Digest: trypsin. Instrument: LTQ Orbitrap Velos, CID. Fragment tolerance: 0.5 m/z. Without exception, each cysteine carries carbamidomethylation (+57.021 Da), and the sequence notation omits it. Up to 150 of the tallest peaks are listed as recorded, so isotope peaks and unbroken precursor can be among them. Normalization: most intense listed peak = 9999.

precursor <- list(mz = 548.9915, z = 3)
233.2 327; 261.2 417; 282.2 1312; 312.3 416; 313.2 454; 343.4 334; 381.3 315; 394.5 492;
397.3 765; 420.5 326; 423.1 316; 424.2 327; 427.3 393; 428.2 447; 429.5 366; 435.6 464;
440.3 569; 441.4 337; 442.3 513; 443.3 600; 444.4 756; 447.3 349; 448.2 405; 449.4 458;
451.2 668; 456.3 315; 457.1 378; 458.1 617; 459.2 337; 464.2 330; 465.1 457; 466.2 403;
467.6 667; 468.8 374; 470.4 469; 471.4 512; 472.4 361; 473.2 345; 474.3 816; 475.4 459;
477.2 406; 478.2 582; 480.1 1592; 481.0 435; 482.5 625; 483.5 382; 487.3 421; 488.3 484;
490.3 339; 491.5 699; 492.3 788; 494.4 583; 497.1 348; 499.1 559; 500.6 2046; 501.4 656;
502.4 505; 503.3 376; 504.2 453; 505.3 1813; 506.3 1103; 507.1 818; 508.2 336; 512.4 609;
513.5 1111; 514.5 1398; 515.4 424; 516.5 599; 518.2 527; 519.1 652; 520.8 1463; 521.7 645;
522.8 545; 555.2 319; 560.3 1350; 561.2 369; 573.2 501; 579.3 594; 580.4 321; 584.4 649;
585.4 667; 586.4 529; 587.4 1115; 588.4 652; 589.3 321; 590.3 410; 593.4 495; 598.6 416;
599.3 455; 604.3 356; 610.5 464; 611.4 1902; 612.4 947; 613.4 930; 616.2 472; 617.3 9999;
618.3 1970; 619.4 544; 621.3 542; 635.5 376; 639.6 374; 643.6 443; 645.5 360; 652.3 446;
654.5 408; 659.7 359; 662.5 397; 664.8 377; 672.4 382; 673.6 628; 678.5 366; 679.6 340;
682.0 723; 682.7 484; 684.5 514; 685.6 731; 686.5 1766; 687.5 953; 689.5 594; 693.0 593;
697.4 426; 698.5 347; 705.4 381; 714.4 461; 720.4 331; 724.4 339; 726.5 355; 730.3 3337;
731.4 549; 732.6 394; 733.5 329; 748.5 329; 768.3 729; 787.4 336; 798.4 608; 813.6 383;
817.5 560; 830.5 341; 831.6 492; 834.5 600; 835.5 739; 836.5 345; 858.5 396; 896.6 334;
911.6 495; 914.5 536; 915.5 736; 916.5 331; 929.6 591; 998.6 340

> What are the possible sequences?
IK[+4.0251]ELVVTQLGYDTR[+6.0201]
Probability: 99%

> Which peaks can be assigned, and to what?
617.3 is y5; 730.3 is y6; 618.3 is y5 isotope; 686.5 is b6; 480.1 is y8++; 520.8 is y9-H2O++; 560.3 is y4; 282.2 is y2; 587.4 is b5; 687.5 is b6 isotope; 915.5 is b8; 731.4 is y6 isotope; 488.3 is b4; 561.2 is y4 isotope; 916.5 is b8 isotope

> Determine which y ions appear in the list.
y2, y4, y5, y6 and y8.

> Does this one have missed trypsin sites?
No, none.

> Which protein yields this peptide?
ATP-dependent 6-phosphofructokinase, platelet type (PFKP, Q01813), residues 288 to 301.